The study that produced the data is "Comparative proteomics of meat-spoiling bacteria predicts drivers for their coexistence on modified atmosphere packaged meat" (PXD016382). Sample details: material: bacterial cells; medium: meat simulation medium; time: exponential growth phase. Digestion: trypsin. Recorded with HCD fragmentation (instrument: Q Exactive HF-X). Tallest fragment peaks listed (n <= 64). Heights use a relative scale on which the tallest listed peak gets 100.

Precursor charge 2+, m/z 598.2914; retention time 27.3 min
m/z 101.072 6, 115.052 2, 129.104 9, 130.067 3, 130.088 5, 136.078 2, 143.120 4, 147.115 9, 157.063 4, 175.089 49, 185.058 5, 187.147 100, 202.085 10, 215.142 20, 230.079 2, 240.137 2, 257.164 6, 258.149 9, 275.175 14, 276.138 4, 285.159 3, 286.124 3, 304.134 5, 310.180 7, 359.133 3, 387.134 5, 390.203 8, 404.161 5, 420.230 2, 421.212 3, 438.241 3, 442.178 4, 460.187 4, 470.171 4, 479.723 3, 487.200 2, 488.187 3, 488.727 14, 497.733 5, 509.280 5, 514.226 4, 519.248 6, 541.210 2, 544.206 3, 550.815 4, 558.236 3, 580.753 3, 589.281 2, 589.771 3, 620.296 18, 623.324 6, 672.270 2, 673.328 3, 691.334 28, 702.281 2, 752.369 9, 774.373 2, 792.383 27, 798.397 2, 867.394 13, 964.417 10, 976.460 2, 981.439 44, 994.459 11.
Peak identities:
101.072  imm. Q
129.104  y1-H2O
130.088  y1-NH3
136.078  imm. Y
147.115  y1
187.147  a2
202.085  internal-ND-CO
215.142  b2
230.079  internal-ND
310.180  y2
420.230  y3-H2O
421.212  y3-NH3
438.241  y3
509.280  y4
589.281  precursor-H2O++
623.324  y5
752.369  y6
867.394  y7
964.417  y8-NH3
981.439  y8
Putative IDs:
1. TLNDENAQYK (near certain)
Formula: C50H78N14O20 | Mass error: +13.8 ppm | Intensity explained: 47% | Backbone bonds with an ion: 8 of 9 | Protein: UDP-N-acetylmuramate--alanine ligase (KII88_01035, A0AB35FX59) | Species: Leuconostoc gelidum | Observed mass: 1194.568 Da | Order not shown by the fragments: T1-L2